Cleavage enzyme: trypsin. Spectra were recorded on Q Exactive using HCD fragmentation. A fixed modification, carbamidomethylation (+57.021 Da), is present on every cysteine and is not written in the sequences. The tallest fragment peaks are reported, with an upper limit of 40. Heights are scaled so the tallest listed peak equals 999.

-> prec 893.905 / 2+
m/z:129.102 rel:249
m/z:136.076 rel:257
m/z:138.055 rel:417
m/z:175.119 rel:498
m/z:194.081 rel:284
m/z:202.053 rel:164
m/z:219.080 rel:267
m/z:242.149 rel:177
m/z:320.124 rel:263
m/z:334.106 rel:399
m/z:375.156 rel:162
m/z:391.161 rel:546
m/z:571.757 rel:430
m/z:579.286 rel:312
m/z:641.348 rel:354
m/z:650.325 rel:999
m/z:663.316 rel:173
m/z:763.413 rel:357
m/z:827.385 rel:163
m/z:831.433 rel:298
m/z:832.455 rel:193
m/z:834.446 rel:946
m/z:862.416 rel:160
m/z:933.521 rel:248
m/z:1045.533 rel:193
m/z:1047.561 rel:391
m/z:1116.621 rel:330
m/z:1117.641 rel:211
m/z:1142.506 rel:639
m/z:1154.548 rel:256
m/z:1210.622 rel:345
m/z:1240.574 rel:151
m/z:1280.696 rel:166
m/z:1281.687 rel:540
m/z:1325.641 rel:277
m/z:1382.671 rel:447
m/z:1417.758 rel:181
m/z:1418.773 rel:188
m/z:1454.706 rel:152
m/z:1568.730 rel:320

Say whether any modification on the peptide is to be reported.
Yes. Mods: oxidation on M2.

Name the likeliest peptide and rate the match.
#1 AM(ox)DAGDYNVAIAFQER (0.99)

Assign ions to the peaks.
175.119 -> y1; 579.286 -> y4; 650.325 -> y5; 763.413 -> y6; 834.446 -> y7; 933.521 -> y8; 1047.561 -> y9; 1210.622 -> y10; 1325.641 -> y11; 1382.671 -> y12; 1568.730 -> y14; 219.080 -> b2; 334.106 -> b3; 136.076 -> Imm-Y

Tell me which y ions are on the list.
y1, y4, y5, y6, y7, y8, y9, y10, y11, y12 and y14.

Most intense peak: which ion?
The ion y5 accounts for m/z 650.325: the last 5 residues (AFQER), charge 1+.

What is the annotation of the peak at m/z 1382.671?
The peak at m/z 1382.671 belongs to y12, i.e. the last 12 residues (GDYNVAIAFQER), charge 1+.

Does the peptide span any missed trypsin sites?
There are none.